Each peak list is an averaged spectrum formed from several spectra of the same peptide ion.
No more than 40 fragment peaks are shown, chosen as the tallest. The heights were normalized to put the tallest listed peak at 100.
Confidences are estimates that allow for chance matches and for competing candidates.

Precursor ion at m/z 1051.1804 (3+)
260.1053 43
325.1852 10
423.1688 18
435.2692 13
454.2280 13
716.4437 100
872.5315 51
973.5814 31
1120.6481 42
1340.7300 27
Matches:
  MQYPIN(+0.98)EMFQTLQGEGYFTGVPAIFIR [good]
Calculated monoisotopic mass: 3150.5195 Da | Share of listed intensity explained: 96% | Cleavages seen: 8 of 26 | Order taken from the database: M1-Q2, P4-E15, G16-Y17, G20-V21, P22-I24, F25-R27
Peak labels:
260.1053 43 b2
325.1852 10 internal-GVPA
423.1688 18 b3
435.2692 13 y3
454.2280 13 n/a
716.4437 100 y6
872.5315 51 y8
973.5814 31 y9
1120.6481 42 y10
1340.7300 27 y12

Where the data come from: The specimen is from Escherichia coli. MS/MS fragmentation: HCD.